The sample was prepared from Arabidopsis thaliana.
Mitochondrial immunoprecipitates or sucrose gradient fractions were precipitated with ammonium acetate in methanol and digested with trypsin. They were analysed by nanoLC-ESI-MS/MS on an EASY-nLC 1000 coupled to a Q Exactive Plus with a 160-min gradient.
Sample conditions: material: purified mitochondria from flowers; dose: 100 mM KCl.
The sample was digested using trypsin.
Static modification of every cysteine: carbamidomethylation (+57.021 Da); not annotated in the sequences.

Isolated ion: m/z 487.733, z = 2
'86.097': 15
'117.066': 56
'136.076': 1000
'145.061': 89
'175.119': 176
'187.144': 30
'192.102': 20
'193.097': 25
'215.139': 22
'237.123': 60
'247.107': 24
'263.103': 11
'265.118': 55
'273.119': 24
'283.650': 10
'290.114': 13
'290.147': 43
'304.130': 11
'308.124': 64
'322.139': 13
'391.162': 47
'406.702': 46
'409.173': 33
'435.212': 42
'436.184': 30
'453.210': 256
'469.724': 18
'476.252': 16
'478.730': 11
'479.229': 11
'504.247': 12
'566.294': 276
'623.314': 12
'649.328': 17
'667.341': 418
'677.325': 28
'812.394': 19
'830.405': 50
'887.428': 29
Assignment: SGYTLYDR
P(correct): 0.99
Chemical formula: C43H63N11O15 | Calculated monoisotopic mass: 973.4505 Da | Matched intensity: 96% | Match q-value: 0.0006 | Order taken from the database: none
Fragment assignments:
- 86.10: imm L/I
- 117.07: a2
- 136.08: imm Y
- 145.06: b2
- 175.12: y1
- 187.14: internal TL-CO
- 215.14: internal TL
- 237.12: internal YT-CO
- 247.11: internal YT-H2O
- 265.12: internal YT
- 273.12: y2-NH3
- 283.65: y4 2+
- 290.11: b3-H2O
- 290.15: y2
- 304.13: internal GYT-H2O
- 308.12: b3
- 322.14: internal GYT
- 391.16: b4-H2O
- 406.70: y6-H2O 2+
- 409.17: b4
- 435.21: y7-H2O 2+
- 436.18: y3-NH3
- 453.21: y3
- 478.73: prec-H2O 2+
- 479.23: prec-H2O 2+ iso1
- 504.25: b5-H2O
- 566.29: y4
- 649.33: y5-H2O
- 667.34: y5
- 812.39: y6-H2O
- 830.41: y6
- 887.43: y7